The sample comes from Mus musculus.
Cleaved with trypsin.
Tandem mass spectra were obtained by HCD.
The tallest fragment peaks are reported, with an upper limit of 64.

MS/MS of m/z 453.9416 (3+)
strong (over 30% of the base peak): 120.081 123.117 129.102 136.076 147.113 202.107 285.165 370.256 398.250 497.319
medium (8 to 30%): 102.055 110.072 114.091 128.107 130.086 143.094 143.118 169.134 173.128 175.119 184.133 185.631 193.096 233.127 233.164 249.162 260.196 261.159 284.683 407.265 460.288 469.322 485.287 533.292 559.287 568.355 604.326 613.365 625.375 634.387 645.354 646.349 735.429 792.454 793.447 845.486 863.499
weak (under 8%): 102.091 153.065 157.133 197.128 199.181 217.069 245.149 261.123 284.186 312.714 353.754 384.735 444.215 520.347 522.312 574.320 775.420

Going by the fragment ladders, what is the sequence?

Precursor m/z 453.9416 at 3+ works out to 1358.803 Da neutral mass.

Take water plus a proton (19.018) as the start and read the y series from the C-terminus:
y1 147.113: +128.095 = K
y2 260.196: +113.083 = L/I
y3 407.265: +147.069 = F
y4 520.347: +113.082 = L/I
y5 634.387: +114.040 = N
y7 792.454: +158.067 = a mass that would fit A + S, or G + T
y8 863.499: +71.045 = A
From the end of the y ladder to the whole peptide (MH+): 496.31 = residues left unassigned

For the b series, read from the N-terminus and start from a proton (1.007):
b2 285.165: +284.158 = a mass that would fit Q + R
b3 398.250: +113.085 = L/I
b4 497.319: +99.069 = V
b5 568.355: +71.036 = A
b6 625.375: +57.020 = G

From b 625.375, y 634.387 and the neutral mass: 101.06 = T

Sequence with mass gaps: [284.158 Da]LVAGTNLFLK. Mass does not tell L from I, so L stands for either.

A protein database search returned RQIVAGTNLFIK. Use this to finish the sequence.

284.158: RQ, 284.160 by calculation
Peptide mass: 1358.803 Da (calculated).

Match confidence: 99%
Assigned peaks: 120.081 imm(F) | 129.102 y1-H2O | 130.086 y1-NH3 | 147.113 y1 | 233.164 internal-LF-CO | 249.162 b4++ | 260.196 y2 | 261.159 internal-LF | 284.683 b5++ | 285.165 b2 | 370.256 a3 | 398.250 b3 | 407.265 y3 | 469.322 a4 | 497.319 b4 | 520.347 y4 | 568.355 b5 | 625.375 b6 | 634.387 y5 | 792.454 y7 | 845.486 y8-H2O | 863.499 y8